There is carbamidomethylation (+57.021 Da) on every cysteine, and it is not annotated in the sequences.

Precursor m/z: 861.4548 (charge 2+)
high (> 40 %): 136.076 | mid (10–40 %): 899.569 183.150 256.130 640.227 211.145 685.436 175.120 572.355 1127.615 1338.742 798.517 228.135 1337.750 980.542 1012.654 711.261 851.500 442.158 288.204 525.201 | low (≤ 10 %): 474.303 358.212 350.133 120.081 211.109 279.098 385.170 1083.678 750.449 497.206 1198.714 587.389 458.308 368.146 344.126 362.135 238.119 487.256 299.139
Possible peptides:
  [+27.9949]-NLEPLFETYLSVLR, 70%
Neutral mass: 1720.895 Da
Identified fragments: Imm-F = 120.081, Imm-Y = 136.076, y1 = 175.120, internal PL-CO = 183.150, internal PL = 211.145, a2 = 228.135, b2-H2O = 238.119, b2 = 256.130, y2 = 288.204, internal PLF = 358.212, b3-NH3 = 368.146, b3 = 385.170, y4 = 474.303, internal EPLF = 487.256, y5 = 587.389, y6 = 750.449, y7 = 851.500, y8 = 980.542, y9 = 1127.615, y11 = 1337.750, y11 isotope = 1338.742

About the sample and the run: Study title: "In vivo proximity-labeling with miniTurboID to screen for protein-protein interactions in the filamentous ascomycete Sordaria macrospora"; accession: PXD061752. Species of origin: Sordaria macrospora. The sample: material: mycelium, biotin affinity-enriched proteins; medium: Biomalt maize medium. Digestion enzyme: trypsin. Run on Q Exactive HF. Fragment m/z values are singly charged equivalents where a charge could be assigned, and as recorded otherwise.